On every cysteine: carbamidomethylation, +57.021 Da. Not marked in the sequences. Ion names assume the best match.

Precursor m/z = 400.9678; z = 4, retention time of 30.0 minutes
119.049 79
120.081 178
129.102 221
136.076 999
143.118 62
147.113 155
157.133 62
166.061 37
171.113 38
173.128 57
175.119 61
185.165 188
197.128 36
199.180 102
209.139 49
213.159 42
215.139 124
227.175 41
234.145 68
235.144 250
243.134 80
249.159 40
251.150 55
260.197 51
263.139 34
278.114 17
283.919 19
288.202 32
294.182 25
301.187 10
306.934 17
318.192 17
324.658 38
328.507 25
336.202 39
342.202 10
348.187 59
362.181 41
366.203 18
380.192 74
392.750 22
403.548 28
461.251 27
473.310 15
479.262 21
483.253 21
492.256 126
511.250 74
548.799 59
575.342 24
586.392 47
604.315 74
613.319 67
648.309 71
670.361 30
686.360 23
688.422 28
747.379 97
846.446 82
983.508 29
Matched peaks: 147.11 y1, 234.15 y2, 348.19 y3, 511.25 y4, 648.31 y5, 324.66 y5++, 747.38 y6, 846.45 y7, 983.51 y8, 492.26 y8++, 328.51 y8+++, 548.80 y9++, 366.20 y9+++, 613.32 y10++, 263.14 b2, 129.10 y1-H2O, 483.25 y8-H2O++, 604.32 y10-H2O++, 235.14 a2, 185.17 internal-VI-CO, 213.16 internal-VI, 215.14 internal-IE-CO, 243.13 internal-IE, 251.15 internal-IH, 278.11 internal-YN, 336.20 internal-HVV, 342.20 internal-VIE, 362.18 internal-EIH-H2O, 380.19 internal-EIH, 479.26 internal-EIHV, 136.08 immonium Y
Plausible peptides:
* YVIEIHVVHYNSK: confident, 99%
PTMs: none
Formula: C75H113N19O20
Calculated monoisotopic mass: 1599.8409 Da
Mass error: +0.7 ppm
Share of listed intensity explained: 72%
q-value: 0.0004
Observed mass: 1599.842 Da
Order not fixed by the main ion series: Y1-V2

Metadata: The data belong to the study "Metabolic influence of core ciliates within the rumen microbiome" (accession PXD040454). Organism of origin: Capra hircus. Genome-centric metaproteomics of rumen fluid from lactating cattle and goats fed a control diet or a diet supplemented with corn oil and wheat starch, to describe the metabolic niches of rumen protozoa (ciliates) relative to bacteria and their link to methane emission. This dataset holds goat rumen fluid metaproteomes. The sample: material: rumen fluid. Proteolytic enzyme: trypsin. The measurements were made on Q Exactive HF.